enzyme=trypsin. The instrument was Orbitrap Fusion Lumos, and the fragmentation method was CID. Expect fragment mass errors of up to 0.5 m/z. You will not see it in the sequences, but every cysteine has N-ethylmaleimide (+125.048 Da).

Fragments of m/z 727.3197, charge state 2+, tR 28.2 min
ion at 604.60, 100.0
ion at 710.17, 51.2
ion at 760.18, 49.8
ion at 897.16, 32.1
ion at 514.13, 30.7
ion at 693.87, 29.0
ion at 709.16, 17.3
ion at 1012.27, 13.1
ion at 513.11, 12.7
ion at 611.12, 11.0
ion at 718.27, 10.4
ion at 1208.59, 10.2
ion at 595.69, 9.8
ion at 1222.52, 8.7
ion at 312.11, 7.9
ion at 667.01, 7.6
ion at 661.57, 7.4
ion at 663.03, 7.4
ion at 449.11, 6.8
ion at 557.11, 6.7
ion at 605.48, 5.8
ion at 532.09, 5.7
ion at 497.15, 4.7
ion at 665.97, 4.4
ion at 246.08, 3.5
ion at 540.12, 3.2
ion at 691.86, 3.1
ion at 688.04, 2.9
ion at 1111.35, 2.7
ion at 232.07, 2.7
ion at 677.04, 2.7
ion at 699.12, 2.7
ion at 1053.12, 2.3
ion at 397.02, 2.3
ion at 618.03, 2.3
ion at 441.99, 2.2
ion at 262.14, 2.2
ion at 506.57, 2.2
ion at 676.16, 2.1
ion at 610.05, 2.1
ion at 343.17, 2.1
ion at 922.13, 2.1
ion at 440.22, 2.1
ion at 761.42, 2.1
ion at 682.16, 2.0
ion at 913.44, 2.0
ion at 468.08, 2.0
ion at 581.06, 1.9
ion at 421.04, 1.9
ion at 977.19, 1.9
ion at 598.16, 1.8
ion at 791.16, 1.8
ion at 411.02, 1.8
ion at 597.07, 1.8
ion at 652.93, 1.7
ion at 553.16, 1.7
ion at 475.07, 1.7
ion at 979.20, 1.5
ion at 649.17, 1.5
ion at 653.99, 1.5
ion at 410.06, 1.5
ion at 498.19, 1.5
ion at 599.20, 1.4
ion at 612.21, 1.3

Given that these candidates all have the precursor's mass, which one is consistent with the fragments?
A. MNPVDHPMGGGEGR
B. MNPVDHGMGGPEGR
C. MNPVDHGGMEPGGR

Pick A, MNPVDHPMGGGEGR.

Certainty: very strong
Annotated peaks:
y2	232.07
y5	475.07
y6	532.09
y7	663.03
y8	760.18
y9	897.16
y9++	449.11
y10	1012.27
y10++	506.57
y11	1111.35
y12	1208.59
y12++	604.60
y13++	661.57
b2	246.08
b4	441.99
b5	557.11
b6	693.87
b8	922.13
b12	1222.52
y6-H2O	514.13
y12-H2O++	595.69
b5-NH3	540.12
b6-H2O	676.16
b6-NH3	677.04
prec-H2O++	718.27